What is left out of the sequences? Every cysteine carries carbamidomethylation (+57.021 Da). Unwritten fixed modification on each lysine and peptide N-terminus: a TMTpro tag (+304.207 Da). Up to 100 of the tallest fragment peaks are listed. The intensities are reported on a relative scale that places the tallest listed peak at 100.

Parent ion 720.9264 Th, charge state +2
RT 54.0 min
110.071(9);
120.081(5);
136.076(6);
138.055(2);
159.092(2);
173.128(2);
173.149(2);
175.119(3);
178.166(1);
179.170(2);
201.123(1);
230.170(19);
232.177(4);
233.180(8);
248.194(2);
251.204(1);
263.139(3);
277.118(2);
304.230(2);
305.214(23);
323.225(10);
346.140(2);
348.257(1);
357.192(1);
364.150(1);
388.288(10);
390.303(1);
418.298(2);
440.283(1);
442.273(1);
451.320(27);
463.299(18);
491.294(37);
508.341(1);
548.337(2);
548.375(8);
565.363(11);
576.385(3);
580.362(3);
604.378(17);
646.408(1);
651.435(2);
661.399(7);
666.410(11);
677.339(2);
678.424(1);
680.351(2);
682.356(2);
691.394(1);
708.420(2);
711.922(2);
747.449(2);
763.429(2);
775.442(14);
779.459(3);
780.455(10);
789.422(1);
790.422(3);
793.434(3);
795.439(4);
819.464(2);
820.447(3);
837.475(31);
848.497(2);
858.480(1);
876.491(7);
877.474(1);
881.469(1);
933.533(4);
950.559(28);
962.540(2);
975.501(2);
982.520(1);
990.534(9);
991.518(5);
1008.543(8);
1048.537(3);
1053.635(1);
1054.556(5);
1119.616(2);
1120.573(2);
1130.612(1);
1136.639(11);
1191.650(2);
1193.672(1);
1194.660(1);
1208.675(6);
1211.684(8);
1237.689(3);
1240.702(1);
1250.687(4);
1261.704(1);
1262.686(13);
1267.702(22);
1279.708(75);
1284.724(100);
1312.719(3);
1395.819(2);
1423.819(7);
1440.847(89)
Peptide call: WLGNTNK, 0.99
PTMs: only the fixed ones | Elemental formula: C53[13C]14H107N13[15N]4O17
Labelled peaks:
451.320,y(1)
565.363,y(2)
666.410,y(3)
780.455,y(4)
837.475,y(5)
950.559,y(6)
491.294,b(1)
604.378,b(2)
661.399,b(3)
775.442,b(4)
876.491,b(5)
990.534,b(6)
548.337,y(2)-NH3
763.429,y(4)-NH3
819.464,y(5)-H2O
820.447,y(5)-NH3
933.533,y(6)-NH3
858.480,b(5)-H2O
463.299,a(1)
576.385,a(2)
747.449,a(4)
848.497,a(5)
962.540,a(6)
711.922,precursor-H2O++
1440.847,precursor
159.092,Imm-W
305.214,cleaved tag

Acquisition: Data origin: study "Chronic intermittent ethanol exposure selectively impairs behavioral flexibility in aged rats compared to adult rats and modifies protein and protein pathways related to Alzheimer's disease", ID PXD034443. Taxonomy: Rattus norvegicus. Recorded for this sample: material: hippocampus; time: young adult (8 weeks old at start); tmt mix: ethanol gavage and water gavage rats; fraction: 19. Peptides were generated by digestion with trypsin. Acquired on Q Exactive HF.